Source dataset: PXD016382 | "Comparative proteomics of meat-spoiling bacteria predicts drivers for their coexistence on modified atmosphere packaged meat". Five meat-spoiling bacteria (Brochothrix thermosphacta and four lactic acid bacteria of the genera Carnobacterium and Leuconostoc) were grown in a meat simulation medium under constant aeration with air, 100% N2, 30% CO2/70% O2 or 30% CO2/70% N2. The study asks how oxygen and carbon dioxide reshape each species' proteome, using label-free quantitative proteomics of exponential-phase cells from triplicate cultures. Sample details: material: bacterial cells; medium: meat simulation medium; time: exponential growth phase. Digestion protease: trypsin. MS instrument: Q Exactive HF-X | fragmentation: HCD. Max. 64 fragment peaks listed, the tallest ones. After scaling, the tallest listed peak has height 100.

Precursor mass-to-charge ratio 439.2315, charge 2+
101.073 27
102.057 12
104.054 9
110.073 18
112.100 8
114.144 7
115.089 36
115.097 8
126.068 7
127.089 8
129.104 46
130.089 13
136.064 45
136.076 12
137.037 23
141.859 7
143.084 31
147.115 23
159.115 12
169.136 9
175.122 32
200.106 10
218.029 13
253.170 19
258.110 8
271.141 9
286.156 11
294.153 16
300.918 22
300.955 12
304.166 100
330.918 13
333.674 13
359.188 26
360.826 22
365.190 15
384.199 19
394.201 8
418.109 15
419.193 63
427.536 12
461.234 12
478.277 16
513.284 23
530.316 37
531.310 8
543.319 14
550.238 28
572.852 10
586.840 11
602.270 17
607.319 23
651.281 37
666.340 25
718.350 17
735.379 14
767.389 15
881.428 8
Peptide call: AAQELAM(ox)K
ID confidence: 99%
Lower-ranked matches: none close
Modified residues: oxidation on M7
Monoisotopic mass: 876.4375 Da
Precursor mass error: +12.5 ppm
Explained intensity: 39%
Bond coverage: 6 of 7
Order not fixed by the main ion series: none
Peak assignments: 101.07 = imm Q | 102.06 = imm E | 104.05 = imm M | 115.09 = a2 | 129.10 = y1-H2O | 130.09 = y1-NH3 | 143.08 = b2 | 147.12 = y1 | 271.14 = b3 | 294.15 = y2 | 304.17 = y5++ | 359.19 = y6-H2O++ | 365.19 = y3 | 478.28 = y4 | 543.32 = y5-CH4SO | 607.32 = y5 | 718.35 = y6-NH3 | 735.38 = y6